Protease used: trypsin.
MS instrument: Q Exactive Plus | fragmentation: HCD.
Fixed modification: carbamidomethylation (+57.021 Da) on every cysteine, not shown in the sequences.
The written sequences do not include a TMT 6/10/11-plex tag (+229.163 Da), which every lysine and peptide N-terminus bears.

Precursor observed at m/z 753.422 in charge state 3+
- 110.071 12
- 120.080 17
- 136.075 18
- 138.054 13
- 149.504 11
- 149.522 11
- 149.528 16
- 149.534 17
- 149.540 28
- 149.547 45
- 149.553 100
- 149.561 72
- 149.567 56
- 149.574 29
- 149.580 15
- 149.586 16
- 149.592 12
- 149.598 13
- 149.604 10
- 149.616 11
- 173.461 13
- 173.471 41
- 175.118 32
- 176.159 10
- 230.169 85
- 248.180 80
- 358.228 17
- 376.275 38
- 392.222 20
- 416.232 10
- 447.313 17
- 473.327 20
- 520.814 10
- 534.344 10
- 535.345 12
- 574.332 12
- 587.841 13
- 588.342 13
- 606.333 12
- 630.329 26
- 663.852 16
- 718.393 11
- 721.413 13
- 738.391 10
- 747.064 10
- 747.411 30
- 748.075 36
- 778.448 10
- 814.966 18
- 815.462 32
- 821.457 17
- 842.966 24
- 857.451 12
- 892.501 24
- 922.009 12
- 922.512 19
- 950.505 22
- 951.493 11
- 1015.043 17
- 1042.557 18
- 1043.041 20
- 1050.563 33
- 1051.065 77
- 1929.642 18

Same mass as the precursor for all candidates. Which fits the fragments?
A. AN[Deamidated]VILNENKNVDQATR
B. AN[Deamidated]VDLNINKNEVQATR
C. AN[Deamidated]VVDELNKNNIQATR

AN[Deamidated]VDLNINKNEVQATR, labeled B.

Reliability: 98%
Fragment matches:
  175.118 y1
  230.169 intact tag
  416.232 b2
  574.332 y5
  587.841 y8++
  588.342 y8++ isotope
  630.329 b4
  721.413 b9++
  747.411 precursor-H2O+++
  778.448 b10++
  814.966 y12++
  815.462 y12++ isotope
  842.966 b11++
  857.451 b6
  892.501 b12++
  922.009 y14++
  922.512 y14++ isotope
  1042.557 b15++